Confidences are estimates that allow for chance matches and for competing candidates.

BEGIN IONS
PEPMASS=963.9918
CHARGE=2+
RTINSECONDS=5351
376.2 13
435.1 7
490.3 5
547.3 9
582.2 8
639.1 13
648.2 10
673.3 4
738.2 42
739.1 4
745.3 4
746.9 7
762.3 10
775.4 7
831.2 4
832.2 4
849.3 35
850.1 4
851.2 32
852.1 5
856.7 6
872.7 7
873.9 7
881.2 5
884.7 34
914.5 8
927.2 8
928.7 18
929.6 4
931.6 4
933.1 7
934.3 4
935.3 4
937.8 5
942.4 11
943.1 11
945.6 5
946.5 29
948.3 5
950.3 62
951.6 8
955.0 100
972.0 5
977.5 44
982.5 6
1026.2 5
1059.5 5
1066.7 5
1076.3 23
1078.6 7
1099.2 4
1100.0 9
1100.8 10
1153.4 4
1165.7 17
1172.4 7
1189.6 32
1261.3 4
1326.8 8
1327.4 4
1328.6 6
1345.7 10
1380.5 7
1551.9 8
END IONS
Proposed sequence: [+42.0106]-GDYGFGVLVQSNTGNK[+229.1629] (99%)
Monoisotopic mass: 1925.9686 Da
Mass error: +0.2 ppm
Matched intensity: 67%
Bond coverage: 14 of 15
Protein: Cytoplasmic polyadenylation element-binding protein 4 (Cpeb4, Q7TN98)
Species: Mus musculus
Observed mass: 1925.969 Da
Residues whose order the peaks leave open: D2-Y3
Ions assigned: 376.2 (y1) | 490.3 (y2) | 547.3 (y3) | 648.2 (y4) | 762.3 (y5) | 849.3 (y6) | 977.5 (y7) | 1076.3 (y8) | 1189.6 (y9) | 1345.7 (y11) | 673.3 (y11++) | 746.9 (y12++) | 775.4 (y13++) | 914.5 (y15++) | 435.1 (b4) | 582.2 (b5) | 639.1 (b6) | 738.2 (b7) | 851.2 (b8) | 950.3 (b9) | 1078.6 (b10) | 1165.7 (b11) | 1380.5 (b13) | 745.3 (y5-NH3) | 1059.5 (y8-NH3) | 1328.6 (y11-NH3) | 955.0 (precursor-H2O++) | 739.1 (b7 M+1) | 850.1 (y6 M+1) | 852.1 (b8 M+1)

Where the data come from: organism=Mus musculus. Lysates acetone precipitated, reduced, alkylated, trypsin digested, TMT labelled and mixed, high pH reversed-phase fractionated into 24 concatenated fractions; nanoLC C18 on Orbitrap Fusion Lumos in SPS-MS3 mode. Cleavage enzyme: trypsin. Fragmented using CID. MS2 resolution: low (0.5 m/z tolerance).